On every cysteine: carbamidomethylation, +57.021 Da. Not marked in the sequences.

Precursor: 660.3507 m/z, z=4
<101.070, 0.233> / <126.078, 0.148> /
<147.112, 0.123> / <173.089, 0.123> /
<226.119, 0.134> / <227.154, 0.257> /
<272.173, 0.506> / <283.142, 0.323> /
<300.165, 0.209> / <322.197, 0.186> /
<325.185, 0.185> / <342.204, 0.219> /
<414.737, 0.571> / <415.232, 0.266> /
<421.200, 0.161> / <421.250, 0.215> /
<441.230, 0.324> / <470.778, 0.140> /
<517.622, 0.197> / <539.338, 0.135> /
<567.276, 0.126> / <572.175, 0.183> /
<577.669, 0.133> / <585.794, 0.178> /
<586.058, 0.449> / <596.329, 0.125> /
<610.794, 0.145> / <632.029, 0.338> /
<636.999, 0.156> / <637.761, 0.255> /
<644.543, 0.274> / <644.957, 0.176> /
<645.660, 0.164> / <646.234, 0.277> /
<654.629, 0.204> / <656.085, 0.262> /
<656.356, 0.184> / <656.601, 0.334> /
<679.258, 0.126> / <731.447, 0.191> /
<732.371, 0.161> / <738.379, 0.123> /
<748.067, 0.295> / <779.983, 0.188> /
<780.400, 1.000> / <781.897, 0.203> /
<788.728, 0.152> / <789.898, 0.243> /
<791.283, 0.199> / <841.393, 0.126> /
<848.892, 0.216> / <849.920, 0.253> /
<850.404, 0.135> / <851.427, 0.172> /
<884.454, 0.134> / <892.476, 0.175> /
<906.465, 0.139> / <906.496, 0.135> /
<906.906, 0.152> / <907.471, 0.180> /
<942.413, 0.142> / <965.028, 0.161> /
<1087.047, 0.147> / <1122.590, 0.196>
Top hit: unidentified

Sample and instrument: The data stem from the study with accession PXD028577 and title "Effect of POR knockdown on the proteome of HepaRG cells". Source species: Homo sapiens. Sample conditions: strain: HepaRG; material: differentiated HepaRG cells. enzyme=trypsin. Run on 6550 iFunnel Q-TOF LC/MS.